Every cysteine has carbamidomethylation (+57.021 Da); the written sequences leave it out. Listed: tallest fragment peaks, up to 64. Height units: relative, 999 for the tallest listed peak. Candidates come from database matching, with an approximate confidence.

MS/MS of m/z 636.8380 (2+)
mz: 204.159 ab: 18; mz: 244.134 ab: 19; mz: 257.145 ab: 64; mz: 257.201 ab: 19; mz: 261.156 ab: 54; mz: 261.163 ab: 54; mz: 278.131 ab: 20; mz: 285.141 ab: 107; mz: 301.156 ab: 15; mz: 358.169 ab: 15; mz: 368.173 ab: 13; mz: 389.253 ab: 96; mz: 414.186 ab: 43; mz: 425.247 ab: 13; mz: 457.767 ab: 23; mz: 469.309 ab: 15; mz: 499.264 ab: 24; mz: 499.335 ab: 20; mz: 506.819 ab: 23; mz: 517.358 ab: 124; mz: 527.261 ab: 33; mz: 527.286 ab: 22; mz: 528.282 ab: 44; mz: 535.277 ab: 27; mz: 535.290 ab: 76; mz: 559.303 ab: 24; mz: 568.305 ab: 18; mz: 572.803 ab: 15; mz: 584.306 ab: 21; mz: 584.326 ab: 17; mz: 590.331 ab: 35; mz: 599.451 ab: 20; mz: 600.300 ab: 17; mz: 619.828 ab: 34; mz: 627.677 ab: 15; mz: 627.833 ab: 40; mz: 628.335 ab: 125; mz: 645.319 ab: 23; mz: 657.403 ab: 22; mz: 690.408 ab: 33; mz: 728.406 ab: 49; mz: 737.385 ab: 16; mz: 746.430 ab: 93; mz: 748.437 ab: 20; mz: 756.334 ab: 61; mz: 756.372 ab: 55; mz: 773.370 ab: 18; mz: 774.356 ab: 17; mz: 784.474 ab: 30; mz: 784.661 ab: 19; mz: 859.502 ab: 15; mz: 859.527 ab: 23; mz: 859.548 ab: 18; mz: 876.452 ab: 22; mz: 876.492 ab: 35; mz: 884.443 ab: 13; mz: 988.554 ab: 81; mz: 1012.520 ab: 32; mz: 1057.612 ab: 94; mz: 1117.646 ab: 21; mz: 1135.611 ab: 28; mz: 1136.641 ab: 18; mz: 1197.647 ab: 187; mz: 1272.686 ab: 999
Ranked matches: no peptide assigned
Precursor neutral mass: 1271.661 Da

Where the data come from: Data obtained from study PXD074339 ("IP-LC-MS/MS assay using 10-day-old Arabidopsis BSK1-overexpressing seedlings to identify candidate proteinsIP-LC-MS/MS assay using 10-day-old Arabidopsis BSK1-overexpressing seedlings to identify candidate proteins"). The sample material stems from Arabidopsis thaliana. Conditions of this sample: material: seedlings; time: 10 days; extract: anti-GFP immunoprecipitation. Peptides were produced with trypsin as the protease. Fragmentation: CID; instrument: timsTOF Pro.